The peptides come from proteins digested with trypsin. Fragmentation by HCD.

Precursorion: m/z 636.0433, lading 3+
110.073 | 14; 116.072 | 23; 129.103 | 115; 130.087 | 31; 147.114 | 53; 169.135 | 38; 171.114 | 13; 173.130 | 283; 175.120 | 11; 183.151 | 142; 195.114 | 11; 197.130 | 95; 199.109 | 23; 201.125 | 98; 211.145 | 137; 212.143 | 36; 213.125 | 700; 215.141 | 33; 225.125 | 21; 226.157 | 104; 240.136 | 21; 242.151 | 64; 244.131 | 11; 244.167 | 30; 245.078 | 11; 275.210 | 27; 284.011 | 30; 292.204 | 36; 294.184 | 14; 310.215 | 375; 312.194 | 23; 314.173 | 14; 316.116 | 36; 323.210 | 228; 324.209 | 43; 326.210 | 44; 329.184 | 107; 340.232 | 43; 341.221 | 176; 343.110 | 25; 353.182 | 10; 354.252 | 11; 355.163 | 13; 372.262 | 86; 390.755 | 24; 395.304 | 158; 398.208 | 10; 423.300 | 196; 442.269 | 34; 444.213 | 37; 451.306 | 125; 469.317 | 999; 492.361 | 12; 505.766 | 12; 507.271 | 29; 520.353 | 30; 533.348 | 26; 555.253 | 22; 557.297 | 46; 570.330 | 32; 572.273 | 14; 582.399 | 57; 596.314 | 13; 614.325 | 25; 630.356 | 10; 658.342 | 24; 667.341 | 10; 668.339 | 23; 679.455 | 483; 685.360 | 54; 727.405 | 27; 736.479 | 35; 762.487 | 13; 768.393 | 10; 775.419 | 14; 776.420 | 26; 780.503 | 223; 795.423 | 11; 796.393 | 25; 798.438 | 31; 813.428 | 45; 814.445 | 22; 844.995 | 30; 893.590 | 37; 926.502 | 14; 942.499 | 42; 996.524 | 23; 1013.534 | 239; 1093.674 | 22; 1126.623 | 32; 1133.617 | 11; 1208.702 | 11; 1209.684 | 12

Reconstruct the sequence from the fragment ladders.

Precursor at m/z 636.0433 and 3+, hence neutral mass 1905.108 Da.

y ions read from the C-terminal end; the starting point is water plus a proton (19.018):
y1 147.114: +128.096 = K
y2 275.210: +128.096 = K
y3 372.262: +97.052 = P
y4 469.317: +97.055 = P
y5 582.399: +113.082 = L/I
y6 679.455: +97.056 = P
y7 780.503: +101.048 = T
y8 893.590: +113.087 = L/I
y10 1093.674: +200.084 = possibly A + E
y11 1208.702: +115.028 = D
Beyond the last y ion, up to the whole peptide (MH+): 697.41 = an unresolved gap

In the b series, reading runs from the N-terminus and begins at a proton (1.007):
b2 201.125: +200.118 = possibly L/I + S, or T + V
b3 329.184: +128.059 = Q
b4 442.269: +113.085 = L/I
b5 570.330: +128.061 = Q
b(n) 942.499: +372.169 = tentatively W + W
b(n) 1013.534: +71.035 = A
b(n) 1126.623: +113.089 = L/I

The complement of y 1208.702 lies 128.09 from b 570.330: K
The complement of y 1093.674 lies 129.05 from b 942.499: E

Result: <gap 200.118>QLQKDEALTPLPPKK, incomplete where a mass is shown. Mass does not tell L from I, so L stands for either.

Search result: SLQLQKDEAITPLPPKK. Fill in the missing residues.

SL accounts for the 200.118 gap (calc. 200.116).
Its calculated mass is 1905.094 Da, and the precursor gives 1905.108.

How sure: 0.99
Peak annotations: y1 147.11, y2 275.21, y3 372.26, y4 469.32, y5 582.40, y6 679.46, y6^2+ 340.23, y7 780.50, y7^2+ 390.76, y8 893.59, y10 1093.67, y11 1208.70, b2 201.13, b3 329.18, b4 442.27, b5 570.33, b8 942.50, b9 1013.53, b9^2+ 507.27, b10 1126.62, y1-18 129.10, y1-17 130.09, y3-18 354.25, y4-18 451.31, y7-18 762.49, y15-17^2+ 845.00, a2 173.13, internal TP-28 171.11, internal PL-28 183.15, internal PP 195.11, internal IT-18 197.13, internal TP 199.11, internal PL 211.15, internal IT 215.14, internal PK 226.16, internal LQ 242.15, internal KD 244.13, internal DE 245.08, internal ITP-18 294.18, internal ITP 312.19, internal EAI 314.17, internal DEA 316.12, internal PPK 323.21, internal KDEA 444.21, internal PLPPK 533.35